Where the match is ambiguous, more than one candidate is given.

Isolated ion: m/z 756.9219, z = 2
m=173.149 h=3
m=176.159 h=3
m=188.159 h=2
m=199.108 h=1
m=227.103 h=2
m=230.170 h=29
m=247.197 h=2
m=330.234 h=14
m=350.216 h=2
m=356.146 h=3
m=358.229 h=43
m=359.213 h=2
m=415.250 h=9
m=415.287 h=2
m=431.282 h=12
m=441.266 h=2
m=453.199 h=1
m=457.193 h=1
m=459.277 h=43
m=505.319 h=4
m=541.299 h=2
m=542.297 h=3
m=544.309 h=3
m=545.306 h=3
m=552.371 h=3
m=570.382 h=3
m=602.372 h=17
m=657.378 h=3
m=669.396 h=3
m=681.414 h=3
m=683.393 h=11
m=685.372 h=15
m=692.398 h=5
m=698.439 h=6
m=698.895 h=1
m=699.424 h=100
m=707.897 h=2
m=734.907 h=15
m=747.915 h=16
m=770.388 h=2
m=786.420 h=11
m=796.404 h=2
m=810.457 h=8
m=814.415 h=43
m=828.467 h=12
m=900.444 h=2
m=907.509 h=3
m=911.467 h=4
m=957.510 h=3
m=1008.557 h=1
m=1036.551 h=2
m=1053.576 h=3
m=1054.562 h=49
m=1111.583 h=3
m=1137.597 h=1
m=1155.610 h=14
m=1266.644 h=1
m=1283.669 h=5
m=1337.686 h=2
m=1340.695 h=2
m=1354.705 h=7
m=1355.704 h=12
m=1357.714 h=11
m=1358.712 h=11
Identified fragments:
y2 +K[TMT6plex]E 505.319
y3 +P 602.372
y4 +P 699.424
y4²⁺ 350.216
y5 +E 828.467
y6 +E 957.510
y7 +P 1054.562
y8 +T 1155.610
b1 +[TMT6plex]-Q 358.229
b2 +T 459.277
b4 +PE 685.372
b5 +E 814.415
b6 +P 911.467
b8²⁺ +PK[TMT6plex] 683.393
y4-H2O 681.414
y5-H2O 810.457
y7-H2O 1036.551
y8-H2O 1137.597
b2-H2O 441.266
b5-H2O 796.404
a1 330.234
a2 431.282
a4 657.378
a5 786.420
precursor-H2O²⁺ 747.915
internal-TP 199.108
internal-PE 227.103
internal-PEE 356.146
internal-PEEP 453.199
internal-TPEE 457.193
internal-PPK[TMT6plex] 552.371
internal-PEEPPK[TMT6plex] 907.509
cleaved tag 230.170
Proposed sequence: [TMT6plex]-QTPEEPPK[TMT6plex]E
Confidence: almost certain, 99%
Alternatives: none in contention
Intensity explained: 78%
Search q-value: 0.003
Protein's organism: Mus musculus
Precursor neutral mass: 1511.829 Da
Peptide ends: one end was not made by the enzyme
Residues the ladder does not order: none

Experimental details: Species of origin: Mus musculus. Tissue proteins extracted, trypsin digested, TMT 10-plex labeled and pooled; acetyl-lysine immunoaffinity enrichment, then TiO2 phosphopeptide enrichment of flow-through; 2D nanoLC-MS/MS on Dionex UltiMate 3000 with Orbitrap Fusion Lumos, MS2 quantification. Sample details: strain: C57BL/6J; material: quadriceps muscle; extract: TiO2 phosphopeptide enrichment (acetyl-lysine flow-through); sex: male; mixed groups: young, aged, aged + Corylin, pooled reference. Proteins were subjected to digestion with trypsin. MS used: Orbitrap Fusion Lumos.